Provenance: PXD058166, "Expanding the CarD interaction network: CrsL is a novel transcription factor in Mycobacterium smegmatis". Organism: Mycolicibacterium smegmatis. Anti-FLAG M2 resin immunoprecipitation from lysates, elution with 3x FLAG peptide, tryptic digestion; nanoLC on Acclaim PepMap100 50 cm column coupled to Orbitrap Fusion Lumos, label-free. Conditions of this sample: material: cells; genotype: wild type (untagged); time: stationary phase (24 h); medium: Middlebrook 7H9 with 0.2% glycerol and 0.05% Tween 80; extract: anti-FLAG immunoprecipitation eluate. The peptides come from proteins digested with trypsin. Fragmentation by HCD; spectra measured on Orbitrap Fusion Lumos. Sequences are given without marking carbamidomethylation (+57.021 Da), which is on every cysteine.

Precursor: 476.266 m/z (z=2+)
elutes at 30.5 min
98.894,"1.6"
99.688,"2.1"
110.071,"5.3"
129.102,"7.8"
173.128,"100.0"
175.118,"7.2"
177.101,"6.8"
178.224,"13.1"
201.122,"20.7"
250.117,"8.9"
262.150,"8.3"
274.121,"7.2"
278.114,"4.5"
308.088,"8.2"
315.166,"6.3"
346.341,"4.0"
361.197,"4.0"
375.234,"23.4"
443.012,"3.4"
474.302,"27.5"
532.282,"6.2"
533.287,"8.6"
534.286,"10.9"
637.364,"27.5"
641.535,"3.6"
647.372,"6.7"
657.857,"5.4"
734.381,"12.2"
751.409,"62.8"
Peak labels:
a2: 173.13
y6: 751.41
y4: 474.30
y5: 637.36
y3: 375.23
b2: 201.12
y6-NH3: 734.38
int. NY-CO: 250.12
y2: 262.15
y1: 175.12
b3: 315.17
int. NY: 278.11
Rank 1: SLNYVLSR, probability 0.99
Molecular formula: C42H70N12O13
Matched intensity: 75%
Backbone bonds with an ion: 6 of 7